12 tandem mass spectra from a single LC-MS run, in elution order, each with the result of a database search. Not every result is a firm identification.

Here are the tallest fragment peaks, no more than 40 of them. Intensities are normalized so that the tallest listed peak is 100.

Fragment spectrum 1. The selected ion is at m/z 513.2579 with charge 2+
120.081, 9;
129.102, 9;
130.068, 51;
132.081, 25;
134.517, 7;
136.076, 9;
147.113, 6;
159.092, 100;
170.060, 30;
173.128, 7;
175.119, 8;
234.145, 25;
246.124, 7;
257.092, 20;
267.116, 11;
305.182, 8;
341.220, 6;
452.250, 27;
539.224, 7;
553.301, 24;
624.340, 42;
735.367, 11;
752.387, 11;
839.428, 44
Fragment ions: y1 = 147.113, y2 = 234.145, y3 = 305.182, y4 = 452.250, y5 = 553.301, y6 = 624.340, y7 = 752.387, y8 = 839.428, y1-H2O = 129.102, y7-NH3 = 735.367, a2 = 246.124, imm F = 120.081, imm W = 159.092
Suggested sequence: WSQATFASK, firm, 99%
Calculated mass: 1024.4978 Da; Share of listed intensity explained: 64%; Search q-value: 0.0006; From protein: Electron transfer flavoprotein subunit beta (etfB, Q57AT3); Measured neutral mass: 1024.501 Da; Stretches of unproven order: none

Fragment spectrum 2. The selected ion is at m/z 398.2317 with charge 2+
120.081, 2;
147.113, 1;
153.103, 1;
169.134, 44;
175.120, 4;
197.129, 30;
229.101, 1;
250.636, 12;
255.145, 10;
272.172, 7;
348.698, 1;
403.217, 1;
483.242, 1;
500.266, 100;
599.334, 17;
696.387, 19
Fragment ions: y1 = 175.120, y2 = 272.172, y3 = 403.217, y4 = 500.266, y4++ = 250.636, y5 = 599.334, y6 = 696.387, y6++ = 348.698, b2 = 197.129, y2-NH3 = 255.145, y4-NH3 = 483.242, a2 = 169.134, internal PM = 229.101
Suggested sequence: VPVPMPR, firm, 99%
Calculated mass: 794.4473 Da; Share of listed intensity explained: 98%; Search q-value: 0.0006; From protein: D-alanyl-D-alanine carboxypeptidase (BruAb1_2011, Q57AM1); Measured neutral mass: 794.449 Da; Stretches of unproven order: none

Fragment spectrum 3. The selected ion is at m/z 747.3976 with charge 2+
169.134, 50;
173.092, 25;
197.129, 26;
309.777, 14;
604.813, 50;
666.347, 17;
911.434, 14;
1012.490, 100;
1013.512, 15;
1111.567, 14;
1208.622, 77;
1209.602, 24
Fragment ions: y6 = 666.347, y10 = 1012.490, y11 = 1111.567, y12 = 1208.622, y12++ = 604.813, b2 = 173.092, internal PV-CO = 169.134, internal PV = 197.129
Suggested sequence: TAIPVTGTSN[+0.9840]AAYVK, fair, 80%
Measured neutral mass: 1492.781 Da

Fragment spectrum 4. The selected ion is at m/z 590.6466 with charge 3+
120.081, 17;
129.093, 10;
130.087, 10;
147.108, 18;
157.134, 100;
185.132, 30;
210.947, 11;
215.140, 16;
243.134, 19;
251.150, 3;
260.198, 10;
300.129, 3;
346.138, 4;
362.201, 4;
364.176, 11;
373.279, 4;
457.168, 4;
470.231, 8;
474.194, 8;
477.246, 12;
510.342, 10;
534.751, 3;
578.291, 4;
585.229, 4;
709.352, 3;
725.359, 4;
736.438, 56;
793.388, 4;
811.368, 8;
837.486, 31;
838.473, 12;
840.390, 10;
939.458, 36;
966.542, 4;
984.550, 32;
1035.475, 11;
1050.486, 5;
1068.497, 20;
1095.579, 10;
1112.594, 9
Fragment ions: y2 = 260.198, y3 = 373.279, y4 = 510.342, y6 = 736.438, y7 = 837.486, y8 = 984.550, y9 = 1112.594, y14++ = 793.388, b2 = 185.132, y1-NH3 = 130.087, y8-H2O = 966.542, y9-NH3 = 1095.579, a2 = 157.134, internal HI = 251.150, internal GNQ = 300.129, internal SSGN = 346.138, internal PEHI = 477.246, imm F = 120.081
Suggested sequence: ALSSGNQQFTPEHILK, firm, 99%
Calculated mass: 1768.9108 Da; Share of listed intensity explained: 60%; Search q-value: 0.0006; From protein: Chaperone protein ClpB (clpB, Q57B27); Measured neutral mass: 1768.918 Da; Stretches of unproven order: A1-L2, S3-Q7, P11-E12, L15-K16

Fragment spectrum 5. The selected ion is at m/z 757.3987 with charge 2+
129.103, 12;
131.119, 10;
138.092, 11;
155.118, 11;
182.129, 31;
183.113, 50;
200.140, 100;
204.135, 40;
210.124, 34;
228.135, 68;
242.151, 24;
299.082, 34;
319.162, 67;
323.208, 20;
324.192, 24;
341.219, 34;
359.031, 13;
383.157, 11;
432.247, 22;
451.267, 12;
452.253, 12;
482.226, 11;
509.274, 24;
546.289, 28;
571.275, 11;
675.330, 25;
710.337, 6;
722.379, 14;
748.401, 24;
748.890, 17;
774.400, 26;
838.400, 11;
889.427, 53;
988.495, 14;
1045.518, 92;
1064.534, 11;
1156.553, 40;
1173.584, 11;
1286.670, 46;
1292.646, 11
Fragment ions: y2 = 204.135, y3 = 319.162, y4 = 432.247, y5 = 546.289, y6 = 675.330, y7 = 774.400, y8 = 889.427, y9 = 988.495, y10 = 1045.518, y11 = 1173.584, y12 = 1286.670, b2 = 228.135, b3 = 341.219, y1-H2O = 129.103, y11-NH3 = 1156.553, b2-H2O = 210.124, b3-H2O = 323.208, b3-NH3 = 324.192, b4-H2O = 451.267, b4-NH3 = 452.253, b5-NH3 = 509.274, b7-H2O = 722.379, b10-H2O = 1064.534, b12-H2O = 1292.646, a2 = 200.140, prec-NH3++ = 748.890, internal LQ = 242.151
Suggested sequence: QVLQGVDVENLN[+0.9840]GK, firm, 99%
Calculated mass: 1512.7784 Da; Share of listed intensity explained: 79%; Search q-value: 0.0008; From protein: DUF2291 domain-containing protein (BruAb2_0370, Q578Y3); Measured neutral mass: 1512.783 Da; Stretches of unproven order: Q1-V2, G13-K14

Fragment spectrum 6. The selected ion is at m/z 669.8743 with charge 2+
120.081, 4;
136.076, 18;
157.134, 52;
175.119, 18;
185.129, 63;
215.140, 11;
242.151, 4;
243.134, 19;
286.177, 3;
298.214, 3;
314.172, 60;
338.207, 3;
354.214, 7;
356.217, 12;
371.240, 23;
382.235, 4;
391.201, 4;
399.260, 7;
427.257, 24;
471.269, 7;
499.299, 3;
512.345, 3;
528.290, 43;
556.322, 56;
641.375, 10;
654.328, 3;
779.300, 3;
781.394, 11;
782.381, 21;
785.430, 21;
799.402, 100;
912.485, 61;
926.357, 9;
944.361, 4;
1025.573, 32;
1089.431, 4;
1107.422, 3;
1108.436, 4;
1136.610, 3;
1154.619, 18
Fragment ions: y1 = 175.119, y3 = 371.240, y4 = 499.299, y5 = 556.322, y7 = 799.402, y8 = 912.485, y9 = 1025.573, y10 = 1154.619, b2 = 185.129, b3 = 314.172, b4 = 427.257, y3-NH3 = 354.214, y6-NH3 = 654.328, y7-NH3 = 782.381, y10-H2O = 1136.610, a2 = 157.134, a3 = 286.177, a4 = 399.260, internal LE-CO = 215.140, internal LQ = 242.151, internal LE = 243.134, internal LEL-H2O = 338.207, internal LEL = 356.217
Suggested sequence: ALELLQN[+0.9840]GQPVR, firm, 99%
Calculated mass: 1337.7303 Da; Share of listed intensity explained: 80%; From protein: Ribosome-binding ATPase YchF (ychF, Q57BY0); Measured neutral mass: 1337.734 Da; Stretches of unproven order: A1-L2, Q6-N7, P10-V11

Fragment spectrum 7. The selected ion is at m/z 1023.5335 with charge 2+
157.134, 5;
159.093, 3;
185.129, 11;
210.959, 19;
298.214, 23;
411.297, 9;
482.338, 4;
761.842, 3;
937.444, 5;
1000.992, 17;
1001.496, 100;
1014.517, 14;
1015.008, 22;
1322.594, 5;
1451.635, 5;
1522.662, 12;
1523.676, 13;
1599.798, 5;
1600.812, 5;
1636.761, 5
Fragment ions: y12 = 1322.594, y13 = 1451.635, y14 = 1522.662, y14++ = 761.842, b2 = 185.129, b3 = 298.214, b4 = 411.297, b15 = 1599.798, a2 = 157.134, prec-H2O++ = 1014.517, prec-NH3++ = 1015.008, y14 M+1 = 1523.676, b15 M+1 = 1600.812
Suggested sequence: AILLIAEHDNATLSDQTAK and a sodium ion in place of a proton (+21.982 Da), position not fixed by the fragments, tentative, 40%
Measured neutral mass: 2045.052 Da

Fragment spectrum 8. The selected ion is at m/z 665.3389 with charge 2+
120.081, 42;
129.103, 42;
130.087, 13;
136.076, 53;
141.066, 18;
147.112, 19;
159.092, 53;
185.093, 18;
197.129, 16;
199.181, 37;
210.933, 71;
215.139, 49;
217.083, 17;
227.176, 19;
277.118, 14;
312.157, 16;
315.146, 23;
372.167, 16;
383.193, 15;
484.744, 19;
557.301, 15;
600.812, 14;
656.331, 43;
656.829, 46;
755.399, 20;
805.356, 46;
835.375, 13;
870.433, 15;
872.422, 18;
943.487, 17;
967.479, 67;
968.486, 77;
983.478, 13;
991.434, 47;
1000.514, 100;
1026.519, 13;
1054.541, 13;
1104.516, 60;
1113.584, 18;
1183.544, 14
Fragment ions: y1 = 147.112, y8 = 943.487, y9 = 1000.514, y10 = 1113.584, y10++ = 557.301, y11++ = 600.812, b2 = 217.083, b11 = 1183.544, y1-H2O = 129.103, y1-NH3 = 130.087, y9-NH3 = 983.478, b3-H2O = 312.157, prec-H2O++ = 656.331, prec-NH3++ = 656.829, imm F = 120.081
Suggested sequence: ESIGTVIFGQEK with a sodium ion in place of a proton (+21.982 Da) (unlocalised), tentative, 40%
Measured neutral mass: 1328.663 Da

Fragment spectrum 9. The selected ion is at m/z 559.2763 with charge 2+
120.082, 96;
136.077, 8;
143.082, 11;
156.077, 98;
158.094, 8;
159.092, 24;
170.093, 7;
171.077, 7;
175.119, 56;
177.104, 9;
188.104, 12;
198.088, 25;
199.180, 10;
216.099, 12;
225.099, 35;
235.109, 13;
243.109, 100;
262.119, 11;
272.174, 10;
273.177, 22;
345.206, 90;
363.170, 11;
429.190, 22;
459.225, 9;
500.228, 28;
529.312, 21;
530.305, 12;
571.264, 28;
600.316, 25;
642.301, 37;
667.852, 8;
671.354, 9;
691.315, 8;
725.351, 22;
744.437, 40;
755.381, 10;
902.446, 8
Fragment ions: y1 = 156.077, y2 = 243.109, y3 = 429.190, y4 = 500.228, y5 = 571.264, y6 = 642.301, y7 = 755.381, y8 = 902.446, b2 = 216.099, b3 = 363.170, y2-H2O = 225.099, b2-H2O = 198.088, b4-NH3 = 459.225, b6-H2O = 600.316, b7-H2O = 671.354, a2 = 188.104, internal AA = 143.082, internal SF = 235.109, imm F = 120.082, imm W = 159.092
Suggested sequence: QSFLAAAWSH, firm, 99%
Calculated mass: 1116.5352 Da; Share of listed intensity explained: 64%; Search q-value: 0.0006; From protein: Protein-L-isoaspartate O-methyltransferase (BruAb1_0899, Q57DM0); Measured neutral mass: 1116.538 Da; Stretches of unproven order: Q1-S2

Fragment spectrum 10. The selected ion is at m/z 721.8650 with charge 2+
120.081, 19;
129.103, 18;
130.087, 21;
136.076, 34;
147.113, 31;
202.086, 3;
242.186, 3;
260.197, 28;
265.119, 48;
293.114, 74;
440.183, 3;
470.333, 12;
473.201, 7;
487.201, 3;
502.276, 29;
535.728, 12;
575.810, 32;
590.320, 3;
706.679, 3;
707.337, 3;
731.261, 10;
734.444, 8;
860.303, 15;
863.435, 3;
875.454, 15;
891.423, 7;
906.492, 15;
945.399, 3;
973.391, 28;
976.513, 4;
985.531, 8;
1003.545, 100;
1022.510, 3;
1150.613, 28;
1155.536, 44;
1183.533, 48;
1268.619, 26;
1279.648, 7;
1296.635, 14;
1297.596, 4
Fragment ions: y1 = 147.113, y2 = 260.197, y4 = 470.333, y6 = 734.444, y8 = 906.492, y9 = 1003.545, y9++ = 502.276, y10 = 1150.613, y10++ = 575.810, y11 = 1279.648, b2 = 293.114, b3 = 440.183, b7 = 860.303, b8 = 973.391, b10 = 1183.533, y1-H2O = 129.103, y1-NH3 = 130.087, y2-H2O = 242.186, y9-H2O = 985.531, a2 = 265.119, a8 = 945.399, a10 = 1155.536, imm F = 120.081, imm Y = 136.076
Suggested sequence: YEFPGDEIPIIK with a sodium ion in place of a proton (+21.982 Da); the site is not settled, good, 90%
From protein: Elongation factor Tu (tuf1, Q2YM08); Measured neutral mass: 1441.715 Da

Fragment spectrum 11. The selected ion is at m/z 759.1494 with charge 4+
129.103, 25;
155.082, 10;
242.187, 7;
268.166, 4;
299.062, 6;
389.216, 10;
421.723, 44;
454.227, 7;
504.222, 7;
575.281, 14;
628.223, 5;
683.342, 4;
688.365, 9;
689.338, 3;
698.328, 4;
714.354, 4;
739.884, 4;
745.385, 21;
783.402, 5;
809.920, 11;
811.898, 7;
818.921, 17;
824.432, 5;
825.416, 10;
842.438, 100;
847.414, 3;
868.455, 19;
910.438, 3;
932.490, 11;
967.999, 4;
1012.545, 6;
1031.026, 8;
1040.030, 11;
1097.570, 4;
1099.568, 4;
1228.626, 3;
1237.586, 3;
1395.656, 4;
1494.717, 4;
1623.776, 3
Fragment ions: y3 = 389.216, y5 = 575.281, y6 = 688.365, y7 = 745.385, y8 = 842.438, y8++ = 421.723, y10 = 1012.545, y11 = 1099.568, b2 = 242.187, b7 = 683.342, b12 = 1228.626, b14++ = 739.884, b15++ = 783.402, b16++ = 818.921, b17++ = 868.455, b18++ = 932.490, b19++ = 967.999, b21++ = 1040.030, y1-H2O = 129.103, y8-H2O = 824.432, y8-NH3 = 825.416, b16-H2O++ = 809.920, b21-H2O++ = 1031.026, internal PG = 155.082, internal GLP = 268.166, internal PGLAD = 454.227
Suggested sequence: IKPDDGGADIFVHISAVQASGLPGLADNQK, firm, 99%
Calculated mass: 3032.5567 Da; Share of listed intensity explained: 86%; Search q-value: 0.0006; From protein: Cold-shock family protein (BruAb1_1506, Q57C00); Measured neutral mass: 3032.568 Da; Stretches of unproven order: I1-K2, P3-G7, A8-V12, H13-I14, A26-D27, N28-K30

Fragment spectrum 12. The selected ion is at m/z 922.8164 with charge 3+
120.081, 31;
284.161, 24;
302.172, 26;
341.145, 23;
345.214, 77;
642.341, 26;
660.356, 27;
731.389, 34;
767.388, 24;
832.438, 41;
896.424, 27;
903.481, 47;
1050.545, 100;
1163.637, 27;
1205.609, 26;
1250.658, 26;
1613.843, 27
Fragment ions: y3 = 345.214, y7 = 731.389, y8 = 832.438, y9 = 903.481, y10 = 1050.545, y11 = 1163.637, y12 = 1250.658, b3 = 302.172, b7 = 660.356, b3-H2O = 284.161, b7-H2O = 642.341, internal PDQ = 341.145, imm F = 120.081
Suggested sequence: SLTISASPDQPVTFASIFATASLDPTK at M+1, good, 90%
Calculated mass: 2764.4171 Da; Share of listed intensity explained: 83%; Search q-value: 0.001; From protein: DUF945 domain-containing protein (BruAb1_0769, Q57DZ7); Measured neutral mass: 2765.427 Da (M+1 peak); Stretches of unproven order: S1-T3, I4-S7, P8-A15, A21-D24, P25-K27

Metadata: This sample is of Brucella abortus origin. Proteolysis: trypsin. MS used: Q Exactive.